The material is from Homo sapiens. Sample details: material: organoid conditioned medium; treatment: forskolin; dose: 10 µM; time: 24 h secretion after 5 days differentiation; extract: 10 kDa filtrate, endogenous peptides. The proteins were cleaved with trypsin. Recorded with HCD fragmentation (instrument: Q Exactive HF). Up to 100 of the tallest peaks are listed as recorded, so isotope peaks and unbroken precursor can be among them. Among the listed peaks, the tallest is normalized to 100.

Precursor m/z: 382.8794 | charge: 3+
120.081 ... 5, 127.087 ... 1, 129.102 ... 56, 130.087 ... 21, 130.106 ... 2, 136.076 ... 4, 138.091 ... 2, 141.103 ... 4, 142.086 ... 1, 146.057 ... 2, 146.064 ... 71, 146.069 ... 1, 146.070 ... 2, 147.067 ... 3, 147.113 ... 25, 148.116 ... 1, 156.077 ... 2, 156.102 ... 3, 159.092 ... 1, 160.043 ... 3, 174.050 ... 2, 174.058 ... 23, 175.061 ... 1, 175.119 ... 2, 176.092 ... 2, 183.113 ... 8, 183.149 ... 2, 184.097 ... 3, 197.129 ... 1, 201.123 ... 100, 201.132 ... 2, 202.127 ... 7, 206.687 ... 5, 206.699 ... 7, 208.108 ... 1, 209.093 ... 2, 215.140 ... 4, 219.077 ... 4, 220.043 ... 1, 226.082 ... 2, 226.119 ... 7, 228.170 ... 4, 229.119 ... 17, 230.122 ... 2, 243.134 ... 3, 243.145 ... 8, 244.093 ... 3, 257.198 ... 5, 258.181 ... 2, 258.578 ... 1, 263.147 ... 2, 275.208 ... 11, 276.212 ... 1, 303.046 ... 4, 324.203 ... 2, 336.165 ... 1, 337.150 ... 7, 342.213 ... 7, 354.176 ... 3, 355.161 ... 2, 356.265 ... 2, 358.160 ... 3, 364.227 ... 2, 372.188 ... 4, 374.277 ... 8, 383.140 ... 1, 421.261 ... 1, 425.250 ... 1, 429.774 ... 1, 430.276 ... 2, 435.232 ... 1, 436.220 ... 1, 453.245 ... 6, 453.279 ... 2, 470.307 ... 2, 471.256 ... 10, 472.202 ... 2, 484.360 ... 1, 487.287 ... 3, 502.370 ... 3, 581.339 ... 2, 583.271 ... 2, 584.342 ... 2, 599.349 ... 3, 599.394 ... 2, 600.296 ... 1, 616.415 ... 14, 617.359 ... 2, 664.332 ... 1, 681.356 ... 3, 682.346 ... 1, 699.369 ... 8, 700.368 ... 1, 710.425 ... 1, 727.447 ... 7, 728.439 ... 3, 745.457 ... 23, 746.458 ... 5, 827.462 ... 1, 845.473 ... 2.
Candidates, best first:
1. [+42.0106]-MDLENKVKK	0.99
Modified residues: acetylation on the N-terminus
Elemental formula: C49H87N13O16S
Theoretical neutral mass: 1145.6114 Da
Intensity explained: 52%
Source protein: Testin (TES, Q9UGI8)
Order not fixed by the main ion series: none
Fragment assignments:
mz,ion
129.102,y1-H2O
130.087,y1-NH3
130.106,y1-H2O isotope
146.064,a1
147.067,a1 isotope
147.113,y1
148.116,y1 isotope
174.058,b1
175.061,b1 isotope
257.198,y2-H2O
258.181,y2-NH3
275.208,y2
276.212,y2 isotope
342.213,int. NKV
354.176,int. ENK-H2O
356.265,y3-H2O
358.160,int. DLE
364.227,y6-H2O++
372.188,int. ENK
374.277,y3
421.261,y7-NH3++
429.774,y7++
470.307,int. NKVK
471.256,int. ENKV
472.202,int. DLEN
484.360,y4-H2O
487.287,y8++
502.370,y4
599.394,y5-NH3
616.415,y5
727.447,y6-H2O
745.457,y6
746.458,y6 isotope